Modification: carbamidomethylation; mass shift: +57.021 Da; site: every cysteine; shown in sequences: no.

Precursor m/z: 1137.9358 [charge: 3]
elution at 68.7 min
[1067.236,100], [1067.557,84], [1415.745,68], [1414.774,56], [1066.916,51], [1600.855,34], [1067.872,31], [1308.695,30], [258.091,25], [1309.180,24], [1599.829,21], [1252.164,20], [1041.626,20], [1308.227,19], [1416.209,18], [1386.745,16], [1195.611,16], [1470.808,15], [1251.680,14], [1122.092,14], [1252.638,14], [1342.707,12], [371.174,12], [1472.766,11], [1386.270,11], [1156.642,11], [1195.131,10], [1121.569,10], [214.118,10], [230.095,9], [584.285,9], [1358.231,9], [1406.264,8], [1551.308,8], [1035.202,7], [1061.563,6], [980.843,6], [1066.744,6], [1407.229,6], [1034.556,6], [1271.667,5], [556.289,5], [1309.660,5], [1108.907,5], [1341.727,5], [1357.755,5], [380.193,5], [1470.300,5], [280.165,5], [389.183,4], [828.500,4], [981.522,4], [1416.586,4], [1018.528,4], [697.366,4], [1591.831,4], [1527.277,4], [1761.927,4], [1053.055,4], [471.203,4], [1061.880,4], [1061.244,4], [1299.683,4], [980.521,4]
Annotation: 1414.774 is y_25(2+), 1599.829 is y_28(2+), 1041.626 is y_9, 1308.227 is y_22(2+), 1470.808 is y_13, 1251.680 is y_21(2+), 1342.707 is y_12, 371.174 is PCI internal, 1386.270 is y_24(2+), 1156.642 is y_10, 1195.131 is y_20(2+), 1121.569 is y_19(2+), 214.118 is b_2, 584.285 is b_5, 1406.264 is y_25-17(2+), 1551.308 is y_27(2+), 1271.667 is y_11, 556.289 is a_5, 1357.755 is y_23(2+), 828.500 is y_7, 1527.277 is b_27(2+), 1761.927 is y_15, 1053.055 is y_18(2+), 471.203 is b_4, 1299.683 is y_22-17(2+)
Candidate peptides:
1. VNPCIGGVILFHETLYQKADDGRPFPQVIK - 99%
Modified residues: only the fixed ones
Theoretical neutral mass: 3410.7809 Da
Error: +1.4 ppm
Matched intensity: 30%
Cleavages seen: 19 of 29
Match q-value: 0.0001
Protein match: Fructose-bisphosphate aldolase A (Aldoa, P05064)
Taxon: Mus musculus
Observed mass: 3410.786 Da

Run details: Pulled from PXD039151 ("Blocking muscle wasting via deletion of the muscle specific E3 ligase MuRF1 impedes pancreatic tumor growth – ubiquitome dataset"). The sample was obtained from Mus musculus. The proteins were cleaved with trypsin. Spectra from Orbitrap Fusion Lumos, fragmentation method HCD.